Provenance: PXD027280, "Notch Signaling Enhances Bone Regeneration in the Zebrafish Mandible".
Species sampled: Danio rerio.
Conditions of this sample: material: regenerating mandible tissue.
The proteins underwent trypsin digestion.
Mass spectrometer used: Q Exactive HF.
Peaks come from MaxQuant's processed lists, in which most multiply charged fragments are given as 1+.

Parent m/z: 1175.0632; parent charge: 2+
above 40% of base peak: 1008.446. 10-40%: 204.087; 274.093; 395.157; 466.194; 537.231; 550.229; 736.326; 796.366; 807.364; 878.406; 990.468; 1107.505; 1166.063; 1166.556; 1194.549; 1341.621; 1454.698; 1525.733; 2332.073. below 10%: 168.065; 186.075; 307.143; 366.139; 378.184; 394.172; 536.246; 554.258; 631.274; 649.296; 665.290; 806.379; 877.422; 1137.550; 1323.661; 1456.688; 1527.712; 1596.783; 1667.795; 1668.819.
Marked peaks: 1008.446 y(9), 736.326 b(8)-NH3, 1194.549 y(11), 466.194 b(5)-NH3, 537.231 b(6)-NH3, 1525.733 y(14), 1166.556 prec-NH3++, 1341.621 y(12), 550.229 y(5), 807.364 b(9)-NH3, 796.366 y(7), 395.157 b(4)-NH3, 1454.698 y(13), 1166.063 prec-H2O++, 878.406 b(10)-NH3, 1107.505 y(10), 1596.783 y(15), 649.296 y(6), 554.258 b(6), 378.184 y(3), 631.274 internal-PDFVGD, 1667.795 y(16), 1323.661 b(14)-H2O, 665.290 b(7)-NH3, 536.246 b(6)-H2O, 307.143 y(2), 394.172 b(4)-H2O, 877.422 b(10)-H2O, 806.379 b(9)-H2O
Peptide call: QPADAAQAAALFSVPDFVGDAC[+57.0215]K
Reliability: confident
Mods: carbamidomethylation on C22
Calculated mass: 2348.1107 Da
Precursor error: +0.5 ppm
Backbone bonds with an ion: 14 of 22
Protein match: Major vault protein (mvp, Q6P3L0)
Location: 565-587
Species: Danio rerio